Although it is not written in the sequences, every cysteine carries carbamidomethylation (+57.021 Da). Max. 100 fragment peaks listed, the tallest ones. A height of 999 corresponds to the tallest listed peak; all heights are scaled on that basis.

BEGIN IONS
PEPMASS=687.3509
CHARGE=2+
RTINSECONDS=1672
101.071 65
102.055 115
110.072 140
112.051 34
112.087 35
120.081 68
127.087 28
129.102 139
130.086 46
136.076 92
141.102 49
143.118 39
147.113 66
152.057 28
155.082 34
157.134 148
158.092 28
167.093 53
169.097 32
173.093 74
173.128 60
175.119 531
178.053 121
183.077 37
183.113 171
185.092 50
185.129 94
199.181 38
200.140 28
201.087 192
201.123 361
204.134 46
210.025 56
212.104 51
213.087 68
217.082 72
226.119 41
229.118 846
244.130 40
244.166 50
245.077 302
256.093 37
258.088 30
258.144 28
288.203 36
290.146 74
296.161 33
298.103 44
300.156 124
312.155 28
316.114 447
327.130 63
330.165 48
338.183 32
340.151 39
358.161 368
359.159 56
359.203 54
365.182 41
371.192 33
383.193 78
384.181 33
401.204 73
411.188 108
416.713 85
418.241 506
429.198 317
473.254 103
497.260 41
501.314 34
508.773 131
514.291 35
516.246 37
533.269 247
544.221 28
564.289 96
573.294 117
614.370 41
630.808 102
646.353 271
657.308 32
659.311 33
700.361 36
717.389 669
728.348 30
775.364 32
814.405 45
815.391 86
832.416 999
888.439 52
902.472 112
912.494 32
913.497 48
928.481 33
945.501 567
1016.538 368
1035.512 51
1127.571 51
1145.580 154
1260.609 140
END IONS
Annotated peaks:
ion	m/z
y1	175.12
y2	290.15
y3	418.24
y4	533.27
y5	646.35
y6	717.39
y7	832.42
y7++	416.71
y8	945.50
y8++	473.25
y9	1016.54
y9++	508.77
y10	1145.58
y10++	573.29
y11	1260.61
y11++	630.81
b2	229.12
b3	358.16
b4	429.20
b6	657.31
b7	728.35
y1-NH3	158.09
y4-NH3	516.25
y6-NH3	700.36
y7-H2O	814.41
y7-NH3	815.39
y8-NH3	928.48
y10-H2O	1127.57
y10-H2O++	564.29
b3-H2O	340.15
b4-H2O	411.19
a2	201.12
a3	330.17
a4	401.20
int(AL-CO)	157.13
int(EA-CO)	173.09
int(EA-H2O)	183.08
int(AL)	185.13
int(EA)	201.09
int(DE-CO)	217.08
int(DK)	244.13
int(DE)	245.08
int(DEA-H2O)	298.10
int(ALD)	300.16
int(DEA)	316.11
int(DKD)	359.16
int(ALDA)	371.19
E immonium	102.06
R-NH3 immonium	112.09
Proposed sequence: LDEALDALDKDR (secure)
Calculated monoisotopic mass: 1372.6834 Da; Explained intensity: 78%; Backbone bonds with an ion: 11 of 11; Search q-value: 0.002; Source protein: Glutamine synthetase (glnA, A0A291ILR8); Protein positions: 415-426

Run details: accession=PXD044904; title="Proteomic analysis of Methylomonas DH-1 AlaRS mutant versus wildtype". Taxon: Methylomonas sp. The sample: strain: DH-1; material: cells; medium: nitrate mineral salts medium with 20% methane. The proteins underwent trypsin digestion. The measurements used Q Exactive Plus as the mass spectrometer and HCD for fragmentation.